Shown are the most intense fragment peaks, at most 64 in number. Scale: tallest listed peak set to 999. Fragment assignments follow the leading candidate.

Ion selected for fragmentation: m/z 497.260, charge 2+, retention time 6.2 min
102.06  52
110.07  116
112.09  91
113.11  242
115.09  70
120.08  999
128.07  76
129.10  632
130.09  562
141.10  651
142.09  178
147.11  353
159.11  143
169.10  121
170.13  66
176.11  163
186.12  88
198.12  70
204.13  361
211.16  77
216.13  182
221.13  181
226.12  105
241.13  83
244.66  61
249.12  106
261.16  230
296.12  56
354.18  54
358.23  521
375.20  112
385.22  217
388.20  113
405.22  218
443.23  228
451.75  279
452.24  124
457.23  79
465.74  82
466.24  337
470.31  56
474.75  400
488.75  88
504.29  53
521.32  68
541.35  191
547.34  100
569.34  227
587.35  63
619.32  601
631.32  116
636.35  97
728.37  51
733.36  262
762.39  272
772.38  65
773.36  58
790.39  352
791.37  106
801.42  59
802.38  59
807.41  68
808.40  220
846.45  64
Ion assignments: [(147.11, "y1"), (204.13, "y2"), (261.16, "y3"), (808.40, "y7"), (186.12, "b2"), (733.36, "b6"), (790.39, "b7"), (129.10, "y1-H2O"), (130.09, "y1-NH3"), (791.37, "y7-NH3"), (169.10, "b2-NH3"), (772.38, "b7-H2O"), (773.36, "b7-NH3"), (762.39, "a7"), (488.75, "prec-NH3 2+"), (102.06, "imm E"), (112.09, "imm R-NH3"), (120.08, "imm F")]
Call: KGDFERGGK (90%); else KGDFREGGK (5%)
These differ by one swap of neighbours.
Modifications: none; Formula: C42H68N14O14; Calculated mass: 992.5039 Da; Bond coverage: 4 of 8; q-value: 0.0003; Species: Mus musculus; Precursor neutral mass: 992.505 Da

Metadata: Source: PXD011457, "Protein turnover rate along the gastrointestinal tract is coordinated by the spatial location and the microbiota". In terms of species, the sample is from Mus musculus. Recorded for this sample: fraction: SAX fraction pH 11. Proteins were digested with trypsin. The data were collected using HCD fragmentation.